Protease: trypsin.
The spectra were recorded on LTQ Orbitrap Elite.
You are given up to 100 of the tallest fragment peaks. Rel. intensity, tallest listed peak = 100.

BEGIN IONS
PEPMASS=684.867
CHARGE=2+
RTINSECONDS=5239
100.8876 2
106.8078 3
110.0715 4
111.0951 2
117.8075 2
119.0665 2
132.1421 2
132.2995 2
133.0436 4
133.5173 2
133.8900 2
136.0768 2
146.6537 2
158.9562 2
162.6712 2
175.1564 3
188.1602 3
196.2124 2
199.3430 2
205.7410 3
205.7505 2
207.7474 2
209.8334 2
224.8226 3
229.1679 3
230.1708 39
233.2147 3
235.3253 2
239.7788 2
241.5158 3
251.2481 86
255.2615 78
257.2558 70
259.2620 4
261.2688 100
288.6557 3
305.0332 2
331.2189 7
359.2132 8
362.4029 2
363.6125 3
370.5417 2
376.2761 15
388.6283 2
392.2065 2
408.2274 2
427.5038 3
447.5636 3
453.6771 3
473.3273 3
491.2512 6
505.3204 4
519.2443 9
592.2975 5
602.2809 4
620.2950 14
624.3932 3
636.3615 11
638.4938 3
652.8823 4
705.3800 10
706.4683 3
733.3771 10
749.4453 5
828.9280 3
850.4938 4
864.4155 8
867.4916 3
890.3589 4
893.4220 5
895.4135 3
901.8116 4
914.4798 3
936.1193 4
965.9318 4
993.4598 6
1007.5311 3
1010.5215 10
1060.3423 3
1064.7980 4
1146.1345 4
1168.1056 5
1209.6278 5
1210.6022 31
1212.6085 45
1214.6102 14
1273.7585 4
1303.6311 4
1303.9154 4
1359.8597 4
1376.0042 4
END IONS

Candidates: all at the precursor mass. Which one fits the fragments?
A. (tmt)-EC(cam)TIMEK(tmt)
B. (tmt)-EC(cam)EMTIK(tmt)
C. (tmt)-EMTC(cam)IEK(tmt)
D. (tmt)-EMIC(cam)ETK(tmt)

Option: A; peptide: (tmt)-EC(cam)TIMEK(tmt). Series b and y, matched ions: 12 for A, 6 for B, 6 for C and 4 for D.

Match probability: 0.99
Annotated peaks: 133.0436 (immonium C(cam)); 230.1708 (whole tag); 331.2189 (a1); 359.2132 (b1); 376.2761 (y1); 491.2512 (a2); 505.3204 (y2); 519.2443 (b2); 592.2975 (a3); 602.2809 (b3-H2O); 620.2950 (b3); 636.3615 (y3); 705.3800 (a4); 733.3771 (b4); 749.4453 (y4); 850.4938 (y5); 864.4155 (b5); 993.4598 (b6); 1010.5215 (y6)